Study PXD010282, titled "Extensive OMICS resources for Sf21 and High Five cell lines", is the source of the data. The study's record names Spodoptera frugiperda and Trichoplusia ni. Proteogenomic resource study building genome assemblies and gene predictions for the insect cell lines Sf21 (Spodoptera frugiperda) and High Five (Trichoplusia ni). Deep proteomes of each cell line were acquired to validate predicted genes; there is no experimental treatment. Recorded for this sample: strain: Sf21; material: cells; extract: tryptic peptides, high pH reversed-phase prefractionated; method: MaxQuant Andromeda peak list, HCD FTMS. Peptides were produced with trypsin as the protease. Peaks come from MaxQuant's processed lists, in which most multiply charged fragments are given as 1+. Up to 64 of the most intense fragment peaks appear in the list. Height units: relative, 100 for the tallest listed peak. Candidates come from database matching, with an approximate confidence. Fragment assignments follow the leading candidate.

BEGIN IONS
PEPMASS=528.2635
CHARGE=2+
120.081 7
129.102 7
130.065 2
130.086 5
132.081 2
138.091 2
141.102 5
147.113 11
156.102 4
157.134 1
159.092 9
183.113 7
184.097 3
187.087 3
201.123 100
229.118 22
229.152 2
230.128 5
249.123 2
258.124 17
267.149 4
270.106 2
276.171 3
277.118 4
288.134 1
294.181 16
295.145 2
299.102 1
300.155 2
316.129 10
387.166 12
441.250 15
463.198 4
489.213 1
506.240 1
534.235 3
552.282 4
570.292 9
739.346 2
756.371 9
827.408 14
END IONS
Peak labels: 147.113 is y1 | 294.181 is y2 | 441.250 is y3 | 570.292 is y4 | 756.371 is y5 | 827.408 is y6 | 229.118 is b2 | 300.155 is b3 | 129.102 is y1-18 | 130.086 is y1-17 | 276.171 is y2-18 | 552.282 is y4-18 | 739.346 is y5-17 | 201.123 is a2 | 230.128 is internal AW-28 | 249.123 is internal EF-28 | 258.124 is internal AW | 267.149 is internal FF-28 | 277.118 is internal EF | 288.134 is internal WE-28 | 295.145 is internal FF | 316.129 is internal WE | 387.166 is internal AWE | 463.198 is internal WEF | 534.235 is internal AWEF | 120.081 is immonium F | 159.092 is immonium W
Top hit: DLAWEFFK (prob. 0.99)
Calculated mass: 1054.5124 Da
Precursor mass error: +0.1 ppm
Backbone bonds with an ion: 6 of 7
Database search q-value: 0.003